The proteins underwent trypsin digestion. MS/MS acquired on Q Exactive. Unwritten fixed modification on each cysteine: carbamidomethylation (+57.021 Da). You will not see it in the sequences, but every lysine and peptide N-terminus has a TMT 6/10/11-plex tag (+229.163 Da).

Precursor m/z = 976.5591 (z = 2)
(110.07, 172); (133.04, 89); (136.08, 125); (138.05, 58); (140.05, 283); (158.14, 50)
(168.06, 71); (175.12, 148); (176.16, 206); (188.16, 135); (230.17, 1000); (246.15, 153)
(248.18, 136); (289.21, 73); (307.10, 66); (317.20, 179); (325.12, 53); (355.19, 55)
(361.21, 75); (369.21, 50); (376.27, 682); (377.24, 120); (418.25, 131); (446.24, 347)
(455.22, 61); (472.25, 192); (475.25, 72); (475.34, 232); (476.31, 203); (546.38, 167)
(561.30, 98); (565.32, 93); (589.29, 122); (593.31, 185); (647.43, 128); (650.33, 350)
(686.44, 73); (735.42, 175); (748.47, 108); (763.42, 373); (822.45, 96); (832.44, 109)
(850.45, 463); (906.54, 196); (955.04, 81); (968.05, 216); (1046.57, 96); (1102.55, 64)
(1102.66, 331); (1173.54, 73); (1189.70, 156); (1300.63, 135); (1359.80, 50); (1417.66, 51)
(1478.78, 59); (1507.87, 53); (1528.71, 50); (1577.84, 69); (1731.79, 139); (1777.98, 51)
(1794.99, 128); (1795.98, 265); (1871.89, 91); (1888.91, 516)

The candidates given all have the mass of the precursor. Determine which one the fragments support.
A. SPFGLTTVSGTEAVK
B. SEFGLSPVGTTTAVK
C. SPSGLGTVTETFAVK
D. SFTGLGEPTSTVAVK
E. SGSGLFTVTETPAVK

B. b and y ions matched: 4 for A, 16 for B, 4 for C, 6 for D and 4 for E.

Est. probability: 99%
Fragment ions:
- cleaved tag, 230.17
- y1, 376.27
- b6, 850.45
- b5, 763.42
- b4, 650.33
- b2, 446.24
- y9, 1102.66
- y2, 475.34
- y7, 906.54
- b3, 593.31
- b1, 317.20
- a5, 735.42
- y3, 546.38
- y10, 1189.70
- a2, 418.25
- y4, 647.43
- b6-H2O, 832.44
- y5, 748.47
- b8, 1046.57
- a6, 822.45
- a3, 565.32
- a1, 289.21
- internal GLSP, 355.19
- y12, 1359.80